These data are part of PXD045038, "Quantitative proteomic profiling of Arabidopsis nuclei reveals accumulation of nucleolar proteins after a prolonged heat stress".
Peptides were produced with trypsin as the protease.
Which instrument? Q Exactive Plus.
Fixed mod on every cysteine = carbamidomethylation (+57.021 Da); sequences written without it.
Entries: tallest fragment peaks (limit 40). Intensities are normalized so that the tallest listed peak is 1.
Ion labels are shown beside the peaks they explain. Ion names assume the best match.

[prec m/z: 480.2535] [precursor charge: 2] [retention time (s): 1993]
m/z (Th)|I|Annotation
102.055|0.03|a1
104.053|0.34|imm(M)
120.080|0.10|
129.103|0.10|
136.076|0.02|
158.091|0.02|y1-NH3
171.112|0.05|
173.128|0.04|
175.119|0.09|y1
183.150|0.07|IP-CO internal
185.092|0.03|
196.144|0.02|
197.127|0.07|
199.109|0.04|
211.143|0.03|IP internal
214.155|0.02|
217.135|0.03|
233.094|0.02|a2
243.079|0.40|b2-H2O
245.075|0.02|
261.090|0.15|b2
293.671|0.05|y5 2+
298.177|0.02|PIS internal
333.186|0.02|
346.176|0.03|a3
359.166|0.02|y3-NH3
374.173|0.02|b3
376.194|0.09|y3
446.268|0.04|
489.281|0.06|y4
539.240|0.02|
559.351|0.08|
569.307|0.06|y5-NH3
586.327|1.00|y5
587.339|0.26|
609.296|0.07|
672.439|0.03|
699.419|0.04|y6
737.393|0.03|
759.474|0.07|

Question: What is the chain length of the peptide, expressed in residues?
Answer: A total of 8 residues.

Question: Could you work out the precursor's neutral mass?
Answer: 958.492 Da, i.e. (m/z − 1.00728) × 2.

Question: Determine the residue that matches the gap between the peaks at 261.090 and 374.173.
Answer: Gap of 113.083 observed, consistent with residue mass 113.084 for leucine or isoleucine (L/I).

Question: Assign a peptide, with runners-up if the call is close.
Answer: (+42.01)-SMIPISNR
ID confidence: confident, 99%
Other possibilities: none in contention